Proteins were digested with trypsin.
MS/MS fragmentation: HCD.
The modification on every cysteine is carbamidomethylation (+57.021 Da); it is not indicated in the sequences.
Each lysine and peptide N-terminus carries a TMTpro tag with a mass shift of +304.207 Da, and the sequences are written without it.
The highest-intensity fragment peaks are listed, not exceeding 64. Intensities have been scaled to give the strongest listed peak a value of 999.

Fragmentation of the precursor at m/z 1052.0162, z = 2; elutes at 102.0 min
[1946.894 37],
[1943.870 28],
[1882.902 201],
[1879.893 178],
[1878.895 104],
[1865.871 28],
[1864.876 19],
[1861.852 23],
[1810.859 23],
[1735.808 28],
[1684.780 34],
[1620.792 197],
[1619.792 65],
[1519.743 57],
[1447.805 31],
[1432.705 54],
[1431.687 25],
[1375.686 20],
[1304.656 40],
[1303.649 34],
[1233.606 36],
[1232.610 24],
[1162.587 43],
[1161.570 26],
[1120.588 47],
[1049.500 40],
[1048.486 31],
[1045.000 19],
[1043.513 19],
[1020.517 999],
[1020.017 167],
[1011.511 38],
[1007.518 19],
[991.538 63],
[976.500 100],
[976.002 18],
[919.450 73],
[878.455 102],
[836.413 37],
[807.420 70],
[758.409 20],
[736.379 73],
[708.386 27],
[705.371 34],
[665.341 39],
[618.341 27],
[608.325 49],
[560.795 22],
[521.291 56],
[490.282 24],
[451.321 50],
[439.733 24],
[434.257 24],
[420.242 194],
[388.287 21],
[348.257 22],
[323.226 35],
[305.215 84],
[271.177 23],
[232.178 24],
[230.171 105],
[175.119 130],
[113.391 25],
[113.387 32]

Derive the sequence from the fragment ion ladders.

Precursor (2+) at m/z 1052.0162: neutral mass 2102.018 Da.

The y series is read from the C-terminus and starts from water plus a proton (19.018):
y1 175.119: +156.101 = R
y? 490.282: +315.163 = a gap, not read here
y? 618.341: +128.059 = Q
y? 705.371: +87.030 = S
y? 836.413: +131.042 = M
Subtracting the last y ion from MH+: 1266.61 = a gap, not read here

We read the b series from the N-terminus, starting from a proton (1.007):
b1 420.242: +419.235 = D with the terminal +304.21
b2 521.291: +101.049 = T
b3 608.325: +87.034 = S
b4 665.341: +57.016 = G
b5 736.379: +71.038 = A
b6 807.420: +71.041 = A
b7 878.455: +71.035 = A
b8 991.538: +113.083 = L/I
b9 1120.588: +129.050 = E
b? 1684.780: +564.192 = a gap, not read here
Going from the last b ion to the whole peptide (MH+ minus water): 400.23 = a gap, not read here

Across the two ladders, b 1120.588 to the complement of y 836.413: 147.03 = M(+15.99)
Across the two ladders, b 1684.780 to the complement of y 490.282: 71.03 = A
Across the two ladders, b 1684.780 to the complement of y 175.119: 244.13 = a gap, perhaps F + P, or L/I + M

Putting the steps together: DTSGAAALEM(ox)MSQA[244.13]R. This is not a full sequence. I and L are not distinguished.

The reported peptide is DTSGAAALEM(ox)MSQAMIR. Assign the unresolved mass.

244.13: MI, 244.125 by calculation
The whole peptide comes to 2102.013 Da, against 2102.018 measured.

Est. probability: 0.90
Other contenders: DTSGAAALEMM(ox)SQAMIR - 0.05
Peak annotations for the leading candidate: 175.119: y1, 271.177: y2-NH3, 305.215: intact tag, 420.242: b1, 490.282: y4, 521.291: b2, 608.325: b3, 618.341: y5, 665.341: b4, 705.371: y6, 708.386: a5, 736.379: b5, 807.420: b6, 836.413: y7, 878.455: b7, 919.450: y8-CH4SO, 991.538: b8, 1020.017: precursor-CH4SO++, 1043.513: precursor-NH3++, 1048.486: y9-CH4SO, 1120.588: b9, 1161.570: y10-CH4SO, 1232.610: y11-CH4SO, 1233.606: y11-CH4SO 13C, 1303.649: y12-CH4SO, 1304.656: y12-CH4SO 13C, 1619.792: y16-CH4SO, 1620.792: b14-CH4SO, 1684.780: b14